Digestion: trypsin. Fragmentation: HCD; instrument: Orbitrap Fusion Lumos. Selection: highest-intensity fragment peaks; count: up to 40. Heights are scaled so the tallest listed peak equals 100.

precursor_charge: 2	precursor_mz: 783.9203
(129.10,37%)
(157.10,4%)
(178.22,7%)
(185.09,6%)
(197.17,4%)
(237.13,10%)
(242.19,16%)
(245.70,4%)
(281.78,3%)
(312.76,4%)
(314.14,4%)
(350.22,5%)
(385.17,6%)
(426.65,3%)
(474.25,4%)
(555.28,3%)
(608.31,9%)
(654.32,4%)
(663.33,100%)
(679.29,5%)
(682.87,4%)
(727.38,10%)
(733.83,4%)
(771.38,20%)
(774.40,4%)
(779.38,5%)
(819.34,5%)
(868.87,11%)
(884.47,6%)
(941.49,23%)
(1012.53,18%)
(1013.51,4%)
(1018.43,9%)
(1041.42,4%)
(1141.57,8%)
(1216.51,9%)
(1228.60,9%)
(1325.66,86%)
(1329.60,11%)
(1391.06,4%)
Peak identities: 608.31 -> y5, 771.38 -> y6, 884.47 -> y7, 941.49 -> y8, 1012.53 -> y9, 1141.57 -> y10, 1228.60 -> y11, 1325.66 -> y12, 663.33 -> y12(2+), 727.38 -> y13(2+), 242.19 -> b2, 654.32 -> y12-H2O(2+), 157.10 -> internal PS-CO, 185.09 -> internal PS, 314.14 -> internal PSE, 385.17 -> internal PSEA, 555.28 -> internal PSEAGL
Best hit: LKPSEAGLYSFQAR
Conf.: 99%
Close rivals: none
PTMs: none
Explained intensity: 68%
Bonds covered: 9 of 13
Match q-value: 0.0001